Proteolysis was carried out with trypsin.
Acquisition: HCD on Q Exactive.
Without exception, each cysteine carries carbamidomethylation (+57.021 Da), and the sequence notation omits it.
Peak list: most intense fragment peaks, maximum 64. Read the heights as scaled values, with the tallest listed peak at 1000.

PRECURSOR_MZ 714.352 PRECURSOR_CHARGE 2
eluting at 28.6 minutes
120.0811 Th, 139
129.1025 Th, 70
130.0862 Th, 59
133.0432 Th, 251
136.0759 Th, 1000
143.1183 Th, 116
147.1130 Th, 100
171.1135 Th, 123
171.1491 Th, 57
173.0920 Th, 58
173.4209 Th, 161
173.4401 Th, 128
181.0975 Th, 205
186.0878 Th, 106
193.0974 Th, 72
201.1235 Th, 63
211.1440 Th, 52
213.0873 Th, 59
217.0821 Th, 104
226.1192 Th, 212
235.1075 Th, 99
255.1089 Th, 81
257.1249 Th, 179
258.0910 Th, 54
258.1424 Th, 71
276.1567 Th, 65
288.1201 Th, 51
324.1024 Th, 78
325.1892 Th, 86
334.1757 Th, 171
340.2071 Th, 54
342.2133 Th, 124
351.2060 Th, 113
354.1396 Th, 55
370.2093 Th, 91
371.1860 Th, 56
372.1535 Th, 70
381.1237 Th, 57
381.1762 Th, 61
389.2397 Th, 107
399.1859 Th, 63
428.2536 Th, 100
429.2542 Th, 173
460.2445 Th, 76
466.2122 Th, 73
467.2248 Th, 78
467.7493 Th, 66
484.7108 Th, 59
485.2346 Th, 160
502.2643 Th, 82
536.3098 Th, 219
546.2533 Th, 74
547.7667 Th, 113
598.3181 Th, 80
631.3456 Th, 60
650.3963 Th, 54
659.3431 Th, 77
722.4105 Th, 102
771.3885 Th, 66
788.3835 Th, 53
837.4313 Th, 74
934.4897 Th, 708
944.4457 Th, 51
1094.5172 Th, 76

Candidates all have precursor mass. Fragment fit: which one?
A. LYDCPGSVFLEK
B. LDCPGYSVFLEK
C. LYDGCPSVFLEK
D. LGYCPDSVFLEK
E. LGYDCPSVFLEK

D, LGYCPDSVFLEK.

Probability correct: 0.99
Peak annotations:
120.0811	F immonium
129.1025	y(1)-H2O
130.0862	y(1)-NH3
133.0432	C(cam) immonium
136.0759	Y immonium
143.1183	a(2)
147.1130	y(1)
171.1135	b(2)
213.0873	int(PD)
258.0910	int(CP)
258.1424	y(2)-H2O
276.1567	y(2)
324.1024	int(YC)
334.1757	b(3)
381.1237	int(GYC)
389.2397	y(3)
399.1859	int(PDSV)
467.7493	y(8)++
536.3098	y(4)
546.2533	int(PDSVF)
547.7667	y(9)++
659.3431	int(PDSVFL)
722.4105	y(6)
837.4313	y(7)
934.4897	y(8)
1094.5172	y(9)